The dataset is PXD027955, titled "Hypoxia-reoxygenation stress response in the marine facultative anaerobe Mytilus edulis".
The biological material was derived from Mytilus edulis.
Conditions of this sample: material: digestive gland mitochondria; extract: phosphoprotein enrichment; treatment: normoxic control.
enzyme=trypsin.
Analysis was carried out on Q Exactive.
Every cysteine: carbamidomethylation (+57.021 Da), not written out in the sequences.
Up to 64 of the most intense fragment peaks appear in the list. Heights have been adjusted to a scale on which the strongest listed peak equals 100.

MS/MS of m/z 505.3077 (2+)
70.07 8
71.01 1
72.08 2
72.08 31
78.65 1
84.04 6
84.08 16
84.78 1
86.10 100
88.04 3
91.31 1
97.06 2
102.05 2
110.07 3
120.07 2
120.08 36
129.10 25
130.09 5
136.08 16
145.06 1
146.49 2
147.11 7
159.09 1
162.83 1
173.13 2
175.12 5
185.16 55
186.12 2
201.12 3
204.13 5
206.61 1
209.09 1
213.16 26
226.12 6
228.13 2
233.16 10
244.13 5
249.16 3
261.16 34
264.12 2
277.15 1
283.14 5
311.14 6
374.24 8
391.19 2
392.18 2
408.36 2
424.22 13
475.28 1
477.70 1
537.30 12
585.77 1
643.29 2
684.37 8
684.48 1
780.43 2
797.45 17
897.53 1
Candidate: LVLFYLNK
Match confidence: 99%
Could also be: none in contention
PTMs: none; Precursor error: +0.0 ppm; Matched intensity: 83%; Cleavages seen: 6 of 7; Source protein: RAP domain-containing protein (MEDL_47242, A0A8S3U0R6); Protein positions: 475-482; Species: Mytilus edulis; Precursor neutral mass: 1008.601 Da; Stretches of unproven order: L1-V2
Assigned peaks:
- y1, 147.11
- y2, 261.16
- y3, 374.24
- y4, 537.30
- y5, 684.37
- y6, 797.45
- b2, 213.16
- y1-H2O, 129.10
- y1-NH3, 130.09
- y2-NH3, 244.13
- y6-NH3, 780.43
- a2, 185.16
- internal LN, 228.13
- internal YL-CO, 249.16
- internal YL, 277.15
- internal FY-CO, 283.14
- internal FY, 311.14
- internal YLN, 391.19
- internal LFY, 424.22
- Imm-V, 72.08
- Imm-K-NH3, 84.08
- Imm-L/I, 86.10
- Imm-F, 120.08
- Imm-Y, 136.08